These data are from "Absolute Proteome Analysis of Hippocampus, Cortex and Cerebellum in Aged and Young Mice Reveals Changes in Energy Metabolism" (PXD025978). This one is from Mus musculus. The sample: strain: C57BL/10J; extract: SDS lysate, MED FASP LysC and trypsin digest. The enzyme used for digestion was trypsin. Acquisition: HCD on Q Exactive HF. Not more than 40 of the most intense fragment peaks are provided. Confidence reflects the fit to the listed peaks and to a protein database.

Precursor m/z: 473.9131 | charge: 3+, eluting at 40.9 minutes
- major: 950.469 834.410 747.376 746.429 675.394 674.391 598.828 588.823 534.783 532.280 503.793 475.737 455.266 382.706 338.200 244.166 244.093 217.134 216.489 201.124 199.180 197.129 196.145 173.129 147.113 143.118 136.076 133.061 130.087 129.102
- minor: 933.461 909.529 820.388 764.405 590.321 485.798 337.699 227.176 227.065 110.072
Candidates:
- DQILADSRYNPK [near certain, 99%]
Calculated monoisotopic mass: 1418.7154 Da
Error: +1.5 ppm
Bonds covered: 6 of 11
From protein: WASH complex subunit 5 (Washc5, Q8C2E7)
Species: Mus musculus
Matched peaks: 129.102 [y1-H2O+], 130.087 [y1-NH3+], 136.076 [Y immonium], 147.113 [y1+], 227.065 [b2-NH3+], 244.093 [b2+], 244.166 [y2+], 382.706 [y6++], 475.737 [y8++], 532.280 [y9++], 588.823 [y10++], 747.376 [y6-NH3+], 764.405 [y6+], 950.469 [y8+]